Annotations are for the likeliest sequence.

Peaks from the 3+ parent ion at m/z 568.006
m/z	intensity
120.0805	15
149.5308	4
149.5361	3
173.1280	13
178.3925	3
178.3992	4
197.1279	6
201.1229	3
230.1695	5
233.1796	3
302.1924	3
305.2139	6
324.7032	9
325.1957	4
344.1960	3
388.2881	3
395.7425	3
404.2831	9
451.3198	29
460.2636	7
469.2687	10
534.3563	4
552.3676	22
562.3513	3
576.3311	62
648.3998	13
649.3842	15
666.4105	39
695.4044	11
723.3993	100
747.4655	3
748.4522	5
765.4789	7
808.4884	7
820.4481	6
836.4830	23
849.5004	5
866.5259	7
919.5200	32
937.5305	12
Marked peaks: 451.32 y1 +K(+304.21), 552.37 y2 +T, 666.41 y3 +N, 765.48 y4 +V, 866.53 y5 +T, 404.28 b1 +(+304.21)-V, 576.33 b3 +GD, 723.40 b4 +F, 836.48 b5 +I, 937.53 b6 +T, 534.36 y2-H2O, 648.40 y3-H2O, 649.38 y3-NH3, 324.70 y3-H2O++, 325.20 y3-NH3++, 747.47 y4-H2O, 748.45 y4-NH3, 849.50 y5-NH3, 919.52 b6-H2O, 695.40 a4, 808.49 a5, 173.13 int. TV-CO, 201.12 int. TV, 120.08 immonium F, 305.21 intact tag
Ranking:
1. (+304.21)-VGDFITVNTK(+304.21) | very high, 99%
Modifications: a TMTpro tag on the N-terminus and a TMTpro tag on K10; Monoisotopic mass: 1700.9958 Da; Bonds covered: 8 of 9; From protein: Phosphate system positive regulatory protein PHO4 (PHO4, P07270); Taxon: Saccharomyces cerevisiae; Precursor neutral mass: 1700.996 Da; Stretches of unproven order: G2-D3

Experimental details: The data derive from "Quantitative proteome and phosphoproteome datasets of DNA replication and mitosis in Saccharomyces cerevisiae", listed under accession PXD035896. In terms of species, the sample is from Saccharomyces cerevisiae. Conditions of this sample: strain: W303; material: cells; genotype: wild type; medium: YEPD (yeast extract, peptone, glucose); method: TMT isobaric labelling. Protease used: trypsin. These are HCD spectra.